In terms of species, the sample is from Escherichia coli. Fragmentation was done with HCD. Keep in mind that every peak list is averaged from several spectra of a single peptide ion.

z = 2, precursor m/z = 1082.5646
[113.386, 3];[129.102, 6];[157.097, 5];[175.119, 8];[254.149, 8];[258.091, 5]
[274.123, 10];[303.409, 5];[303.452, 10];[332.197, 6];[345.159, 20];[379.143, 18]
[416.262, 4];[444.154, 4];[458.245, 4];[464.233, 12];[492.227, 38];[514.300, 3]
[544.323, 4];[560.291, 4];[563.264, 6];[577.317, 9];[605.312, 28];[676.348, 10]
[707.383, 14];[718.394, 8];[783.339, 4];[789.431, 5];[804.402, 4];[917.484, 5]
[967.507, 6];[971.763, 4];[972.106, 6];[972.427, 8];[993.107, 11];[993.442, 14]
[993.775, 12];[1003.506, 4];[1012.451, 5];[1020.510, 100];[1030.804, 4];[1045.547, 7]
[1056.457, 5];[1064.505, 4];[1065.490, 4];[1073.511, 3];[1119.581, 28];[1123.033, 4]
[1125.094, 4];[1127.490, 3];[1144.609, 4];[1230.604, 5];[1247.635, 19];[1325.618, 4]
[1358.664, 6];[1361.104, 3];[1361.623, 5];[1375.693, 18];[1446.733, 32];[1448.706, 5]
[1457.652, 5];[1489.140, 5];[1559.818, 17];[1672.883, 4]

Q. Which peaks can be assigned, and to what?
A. {"y8": 1020.510, "b4": 492.227, "y12": 1446.733, "b5": 605.312, "y9": 1119.581, "b3": 345.159, "y10": 1247.635, "y11": 1375.693, "internal-C[+57.0215]AF": 379.143, "y13": 1559.818, "y5": 707.383, "a4": 464.233, "b2": 274.123, "a5": 577.317, "y1": 175.119, "b6": 718.394, "b9": 1045.547, "internal-AFI": 332.197, "y11-NH3": 1358.664, "y10-NH3": 1230.604, "b7": 789.431, "b8": 917.484, "b10": 1144.609, "y6-H2O": 804.402, "y3": 416.262, "y4": 544.323, "y14": 1672.883, "y9^2": 560.291}

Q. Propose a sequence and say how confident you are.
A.
#1 IC[+57.0215]AFIIAQQVPTDYQQLR (almost certain)

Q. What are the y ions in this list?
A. y1, y3, y4, y5, y8, y9, y10, y11, y12, y13 and y14.